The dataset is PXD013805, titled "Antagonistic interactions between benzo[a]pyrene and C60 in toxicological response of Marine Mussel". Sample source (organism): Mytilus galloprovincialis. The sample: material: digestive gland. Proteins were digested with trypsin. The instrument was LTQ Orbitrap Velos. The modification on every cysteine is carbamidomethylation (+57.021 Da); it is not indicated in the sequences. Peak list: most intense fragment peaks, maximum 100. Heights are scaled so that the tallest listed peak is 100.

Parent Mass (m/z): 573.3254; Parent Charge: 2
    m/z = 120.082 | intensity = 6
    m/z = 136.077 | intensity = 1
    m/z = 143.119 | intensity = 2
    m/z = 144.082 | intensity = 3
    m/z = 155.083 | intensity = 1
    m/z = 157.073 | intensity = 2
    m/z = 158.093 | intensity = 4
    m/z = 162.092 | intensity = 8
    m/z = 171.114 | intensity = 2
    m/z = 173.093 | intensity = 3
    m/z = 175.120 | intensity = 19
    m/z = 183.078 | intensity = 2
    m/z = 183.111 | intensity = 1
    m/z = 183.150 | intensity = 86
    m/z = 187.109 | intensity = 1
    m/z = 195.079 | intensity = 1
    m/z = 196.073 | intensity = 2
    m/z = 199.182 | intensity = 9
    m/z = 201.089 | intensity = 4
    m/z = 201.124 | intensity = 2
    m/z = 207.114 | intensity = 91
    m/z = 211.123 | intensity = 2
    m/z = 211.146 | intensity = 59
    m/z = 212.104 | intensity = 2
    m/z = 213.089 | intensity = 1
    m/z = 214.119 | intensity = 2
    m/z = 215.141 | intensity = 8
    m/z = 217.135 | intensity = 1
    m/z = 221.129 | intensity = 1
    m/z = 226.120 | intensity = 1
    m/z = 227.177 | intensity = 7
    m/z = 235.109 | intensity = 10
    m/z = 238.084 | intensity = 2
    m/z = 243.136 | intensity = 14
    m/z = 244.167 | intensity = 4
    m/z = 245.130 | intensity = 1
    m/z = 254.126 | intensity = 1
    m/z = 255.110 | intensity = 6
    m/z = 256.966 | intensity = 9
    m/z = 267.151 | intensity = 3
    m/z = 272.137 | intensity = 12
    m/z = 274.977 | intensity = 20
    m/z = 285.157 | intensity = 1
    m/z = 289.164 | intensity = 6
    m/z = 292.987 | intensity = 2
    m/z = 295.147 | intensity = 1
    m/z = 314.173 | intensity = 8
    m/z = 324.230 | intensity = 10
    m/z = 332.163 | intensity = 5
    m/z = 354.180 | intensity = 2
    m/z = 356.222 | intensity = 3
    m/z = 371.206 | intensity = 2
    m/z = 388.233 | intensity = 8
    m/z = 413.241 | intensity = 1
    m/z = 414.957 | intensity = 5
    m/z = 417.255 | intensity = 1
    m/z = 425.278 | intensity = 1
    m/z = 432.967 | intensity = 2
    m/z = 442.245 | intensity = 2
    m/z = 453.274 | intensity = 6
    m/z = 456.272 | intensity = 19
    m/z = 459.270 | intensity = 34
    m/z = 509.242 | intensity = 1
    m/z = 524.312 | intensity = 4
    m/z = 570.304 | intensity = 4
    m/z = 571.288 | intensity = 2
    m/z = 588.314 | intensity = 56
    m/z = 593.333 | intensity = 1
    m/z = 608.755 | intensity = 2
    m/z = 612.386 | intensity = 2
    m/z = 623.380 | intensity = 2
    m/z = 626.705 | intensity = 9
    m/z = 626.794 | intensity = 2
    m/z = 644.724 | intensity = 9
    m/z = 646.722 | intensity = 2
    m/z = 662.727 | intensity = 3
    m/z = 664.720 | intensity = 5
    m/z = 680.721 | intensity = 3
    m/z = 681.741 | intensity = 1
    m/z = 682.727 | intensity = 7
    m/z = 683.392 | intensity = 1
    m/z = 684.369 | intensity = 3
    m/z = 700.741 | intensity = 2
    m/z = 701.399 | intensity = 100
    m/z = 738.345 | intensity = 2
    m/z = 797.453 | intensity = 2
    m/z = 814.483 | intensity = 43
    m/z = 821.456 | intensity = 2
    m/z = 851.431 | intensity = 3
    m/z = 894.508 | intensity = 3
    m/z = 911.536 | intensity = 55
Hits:
1. SFPLLEAVNR [very high, 99%]
Mods: none; Molecular formula: C52H84N14O15; Monoisotopic mass: 1144.6241 Da; Precursor error: +10.6 ppm; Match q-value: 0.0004; Observed mass: 1144.636 Da; Residues whose order the peaks leave open: S1-F2
Annotated peaks: 175.120 (y1), 289.164 (y2), 388.233 (y3), 459.270 (y4), 588.314 (y5), 701.399 (y6), 814.483 (y7), 911.536 (y8), 456.272 (y8++), 235.109 (b2), 332.163 (b3), 158.093 (y1-NH3), 272.137 (y2-NH3), 371.206 (y3-NH3), 442.245 (y4-NH3), 570.304 (y5-H2O), 571.288 (y5-NH3), 683.392 (y6-H2O), 684.369 (y6-NH3), 797.453 (y7-NH3), 894.508 (y8-NH3), 207.114 (a2), 143.119 (internal AV-CO), 171.114 (internal AV), 173.093 (internal EA-CO), 183.078 (internal EA-H2O), 183.150 (internal PL-CO), 199.182 (internal LL-CO), 201.089 (internal EA), 211.146 (internal PL), 214.119 (internal VN), 215.141 (internal LE-CO), 217.135 (internal FP-CO), 227.177 (internal LL), 243.136 (internal LE), 245.130 (internal FP), 285.157 (internal AVN), 314.173 (internal LEA), 324.230 (internal PLL), 356.222 (internal LLE), 413.241 (internal LEAV), 453.274 (internal PLLE), 524.312 (internal PLLEA), 623.380 (internal PLLEAV), 120.082 (Imm-F)